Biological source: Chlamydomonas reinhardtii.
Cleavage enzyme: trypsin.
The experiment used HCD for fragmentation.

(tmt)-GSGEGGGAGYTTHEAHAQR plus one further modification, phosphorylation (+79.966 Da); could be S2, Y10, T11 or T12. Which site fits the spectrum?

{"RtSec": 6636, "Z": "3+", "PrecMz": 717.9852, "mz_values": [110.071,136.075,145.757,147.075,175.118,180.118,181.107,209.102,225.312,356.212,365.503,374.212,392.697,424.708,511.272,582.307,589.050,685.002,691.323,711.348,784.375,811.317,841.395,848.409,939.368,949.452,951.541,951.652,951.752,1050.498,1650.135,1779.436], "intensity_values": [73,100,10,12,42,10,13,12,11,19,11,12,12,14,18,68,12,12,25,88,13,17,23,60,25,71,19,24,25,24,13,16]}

The modification is on S2: (tmt)-GS(ph)GEGGGAGYTTHEAHAQR. b7 at 811.317 and b9 at 939.368 can be explained by S2 but not by Y10. S2 fits b7 at 811.317, b9 at 939.368 and y9 at 1050.498; the alternative, T11, fails to. The modification must be on S2, not on T12, to fit b9 at 939.368, y8 at 949.452 and y9 at 1050.498.

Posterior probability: 0.99
Identified fragments: imm. H 110.071 | imm. Y 136.075 | y1 175.118 | AH-28 internal 181.107 | AH internal 209.102 | b2-98 356.212 | y3 374.212 | y7^2 424.708 | y4 511.272 | y5 582.307 | y6 711.348 | b8-98 784.375 | b7 811.317 | b9-98 841.395 | y7 848.409 | b9 939.368 | y8 949.452 | y9 1050.498